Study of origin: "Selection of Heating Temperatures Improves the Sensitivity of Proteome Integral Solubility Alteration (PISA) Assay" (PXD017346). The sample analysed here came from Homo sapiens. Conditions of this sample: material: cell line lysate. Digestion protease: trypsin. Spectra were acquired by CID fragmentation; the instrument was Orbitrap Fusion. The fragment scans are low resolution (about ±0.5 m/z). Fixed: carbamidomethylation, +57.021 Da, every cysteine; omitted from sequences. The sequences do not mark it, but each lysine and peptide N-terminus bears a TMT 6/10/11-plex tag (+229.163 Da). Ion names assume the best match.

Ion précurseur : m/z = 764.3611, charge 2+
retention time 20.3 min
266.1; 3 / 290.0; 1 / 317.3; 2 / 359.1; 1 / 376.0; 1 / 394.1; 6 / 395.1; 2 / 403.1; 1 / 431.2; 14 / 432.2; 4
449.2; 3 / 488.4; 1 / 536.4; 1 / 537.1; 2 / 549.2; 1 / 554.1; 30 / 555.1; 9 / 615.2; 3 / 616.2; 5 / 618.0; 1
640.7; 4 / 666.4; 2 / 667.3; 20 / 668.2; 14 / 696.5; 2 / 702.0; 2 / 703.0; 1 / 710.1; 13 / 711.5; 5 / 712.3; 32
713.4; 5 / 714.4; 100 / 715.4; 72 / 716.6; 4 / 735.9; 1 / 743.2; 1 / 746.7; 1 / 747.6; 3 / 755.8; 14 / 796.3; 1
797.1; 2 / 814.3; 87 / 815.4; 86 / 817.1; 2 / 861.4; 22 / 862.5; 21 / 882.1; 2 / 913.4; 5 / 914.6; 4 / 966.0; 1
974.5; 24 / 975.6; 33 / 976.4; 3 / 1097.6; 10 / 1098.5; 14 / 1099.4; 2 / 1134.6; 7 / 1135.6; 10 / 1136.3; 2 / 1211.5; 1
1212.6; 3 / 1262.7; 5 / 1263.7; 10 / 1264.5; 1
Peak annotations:
y2+	266.1
b1+	317.3
y3+	394.1
y3+ iso1	395.1
b2+	431.2
b2+ iso1	432.2
y4+	554.1
y4+ iso1	555.1
b4+	615.2
y5+	667.3
b5+	714.4
y6+	814.3
b6+	861.4
y7+	913.4
b7+	974.5
y9+	1097.6
b8+	1134.6
b9+	1262.7
ID: SNPSVFLCQCS (very strong)
Mods: only the fixed ones
Elemental formula: C61[13C]4H103N16[15N]O21S2
Calculated mass: 1526.7060 Da
Bonds covered: 8 of 10
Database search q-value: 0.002
Taxon: Homo sapiens
Neutral mass: 1526.708 Da
Peptide ends: one end was not made by the enzyme
Stretches of unproven order: P3-S4, C10-S11